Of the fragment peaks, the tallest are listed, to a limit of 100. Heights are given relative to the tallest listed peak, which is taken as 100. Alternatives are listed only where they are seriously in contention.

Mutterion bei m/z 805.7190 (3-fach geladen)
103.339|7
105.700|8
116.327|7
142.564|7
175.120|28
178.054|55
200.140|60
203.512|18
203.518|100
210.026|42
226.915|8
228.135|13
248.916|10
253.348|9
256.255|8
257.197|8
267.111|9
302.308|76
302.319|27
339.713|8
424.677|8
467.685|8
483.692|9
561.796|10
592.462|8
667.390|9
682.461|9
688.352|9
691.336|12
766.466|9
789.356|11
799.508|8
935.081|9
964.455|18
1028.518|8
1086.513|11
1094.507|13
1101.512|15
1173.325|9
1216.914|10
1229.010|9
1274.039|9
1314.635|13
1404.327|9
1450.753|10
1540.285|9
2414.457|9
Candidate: NLSEENRDKLDHC[Carbamidomethyl]LQETSAR
Conf.: 90%
Modified residues: carbamidomethylation on C13
Chemical formula: C96H159N33O38S
Neutral mass: 2414.135 Da
Stretches of unproven order: N1-L2, S3-K9, L10-D11, C13-L14, Q15-A19
Assigned peaks: 175.120 (y1), 200.140 (a2), 228.135 (b2), 691.336 (y6), 964.455 (y8), 1086.513 (b9), 1094.507 (y18 2+), 1101.512 (y9), 1314.635 (b11)

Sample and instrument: The sample was taken from Bos taurus. The study tests whether a physiologically relevant residual level of MEHP (20 nM) during in vitro maturation of bovine oocytes alters the oocytes and the blastocysts derived from them. The oocytes were matured with or without MEHP for 22 h, and a feasibility proteomic comparison was made on pools of 200 mature oocytes per group (control and MEHP). Sample details: material: in vitro matured oocytes (pool of 200). enzyme=trypsin. The mass spectrometer was Q Exactive.